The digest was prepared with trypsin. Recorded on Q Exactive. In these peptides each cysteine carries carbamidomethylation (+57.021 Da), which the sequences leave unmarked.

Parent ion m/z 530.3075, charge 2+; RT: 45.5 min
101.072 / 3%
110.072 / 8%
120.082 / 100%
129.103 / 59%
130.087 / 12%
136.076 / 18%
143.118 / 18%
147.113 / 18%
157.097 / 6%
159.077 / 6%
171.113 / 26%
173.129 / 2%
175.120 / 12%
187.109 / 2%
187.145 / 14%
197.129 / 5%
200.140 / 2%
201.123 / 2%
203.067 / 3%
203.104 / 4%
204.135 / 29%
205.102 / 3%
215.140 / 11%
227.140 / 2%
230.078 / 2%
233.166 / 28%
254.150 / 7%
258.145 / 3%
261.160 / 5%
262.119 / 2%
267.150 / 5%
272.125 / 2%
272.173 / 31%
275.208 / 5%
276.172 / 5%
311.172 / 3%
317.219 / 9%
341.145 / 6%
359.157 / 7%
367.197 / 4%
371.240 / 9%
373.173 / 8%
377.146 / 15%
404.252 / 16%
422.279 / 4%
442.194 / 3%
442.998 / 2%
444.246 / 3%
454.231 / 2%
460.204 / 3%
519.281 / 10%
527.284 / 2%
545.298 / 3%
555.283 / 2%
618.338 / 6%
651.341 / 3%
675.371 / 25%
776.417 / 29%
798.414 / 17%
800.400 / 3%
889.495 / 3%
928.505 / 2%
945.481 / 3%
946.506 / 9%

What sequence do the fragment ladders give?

In neutral form, the 2+ precursor at m/z 530.3075 has a mass of 1058.600 Da.

y ions in order from the C-terminus, measured from water plus a proton (19.018):
y1 147.113: +128.095 = K
y2 204.135: +57.022 = G
y3 317.219: +113.084 = L/I
y4 404.252: +87.033 = S
y5 519.281: +115.029 = D
y(n) 675.371: +156.090 = a mass that would fit R, or G + V
y(n) 776.417: +101.046 = T
y(n) 889.495: +113.078 = L/I
Interval from the last y ion to the full peptide (MH+): 170.11 = a mass that would fit A + V, or G + L/I

Result: [gap 170.11]LT[gap 156.090]DSLGK, incomplete where a mass is shown. Any L could be I.

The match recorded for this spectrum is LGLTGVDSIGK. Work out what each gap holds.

170.11: LG, 170.106 by calculation
156.090: GV, 156.090 by calculation
Whole peptide: calculated 1058.597 Da, measured 1058.600.

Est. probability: 99%
Interpreted peaks: 129.103 y1-H2O, 130.087 y1-NH3, 143.118 a2, 147.113 y1, 171.113 b2, 187.109 y2-NH3, 204.135 y2, 258.145 int TGV, 272.125 int GVD, 317.219 y3, 359.157 int GVDS, 373.173 int TGVD, 404.252 y4, 519.281 y5, 675.371 y7, 776.417 y8, 889.495 y9, 928.505 y10-H2O